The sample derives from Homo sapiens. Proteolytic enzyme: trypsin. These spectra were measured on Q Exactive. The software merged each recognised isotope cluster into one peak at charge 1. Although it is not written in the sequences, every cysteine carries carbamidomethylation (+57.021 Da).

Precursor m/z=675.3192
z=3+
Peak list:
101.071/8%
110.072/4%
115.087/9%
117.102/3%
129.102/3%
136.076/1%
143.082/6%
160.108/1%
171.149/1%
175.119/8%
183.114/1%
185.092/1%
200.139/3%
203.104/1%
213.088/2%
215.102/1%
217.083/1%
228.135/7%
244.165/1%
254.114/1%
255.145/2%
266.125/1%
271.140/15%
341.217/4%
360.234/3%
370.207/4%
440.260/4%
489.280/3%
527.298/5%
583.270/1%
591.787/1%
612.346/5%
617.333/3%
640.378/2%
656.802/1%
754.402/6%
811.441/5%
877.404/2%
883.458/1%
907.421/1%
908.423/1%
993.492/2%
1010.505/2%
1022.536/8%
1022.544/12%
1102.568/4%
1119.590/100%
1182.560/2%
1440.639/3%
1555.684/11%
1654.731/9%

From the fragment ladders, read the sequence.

The 3+ precursor ion, m/z 675.3192, has neutral mass 2022.936 Da.

y series, read from the C-terminus, starting from water plus a proton (19.018):
y1 175.119: +156.101 = R
y3 360.234: +185.115 = tentatively G + K, order unknown
y4 489.280: +129.046 = E
y5 617.333: +128.053 = Q
y6 754.402: +137.069 = H
y8 1010.505: +256.103 = maybe Q + Q
y10 1182.560: +172.055 = tentatively D + G, order unknown
y12 1440.639: +258.079 = maybe E + E
y13 1555.684: +115.045 = D
Taking the last y ion from MH+ leaves 468.26 = an unassigned stretch

b ladder, starting at 1.007 for a proton, read from the N-terminus:
b? 143.082: +142.075 = maybe A + A
b? 271.140: +128.058 = Q
b? 370.207: +99.067 = V

Across the two ladders, b 370.207 to the complement of y 1555.684: 99.06 = V

From these steps alone: [142.075]QVVD[258.079][172.055][256.103]HQE[185.115]R.

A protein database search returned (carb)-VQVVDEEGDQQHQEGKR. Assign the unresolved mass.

- (carb)-V: calculated 142.074, observed 142.075
- EE: calculated 258.085, observed 258.079
- GD: calculated 172.048, observed 172.055
- QQ: calculated 256.117, observed 256.103
- GK: calculated 185.116, observed 185.115
Its calculated mass is 2022.936 Da, and the precursor gives 2022.936.

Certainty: 0.85
Assignments:
mz,ion
175.119,y1
360.234,y3
489.280,y4
617.333,y5
754.402,y6
1010.505,y8
1182.560,y10
591.787,y10^2
1440.639,y12
1555.684,y13
1654.731,y14
877.404,y15^2
143.082,b1
271.140,b2
370.207,b3
993.492,y8-NH3
583.270,y10-NH3^2
254.114,b2-NH3
115.087,a1
101.071,Q immonium
110.072,H immonium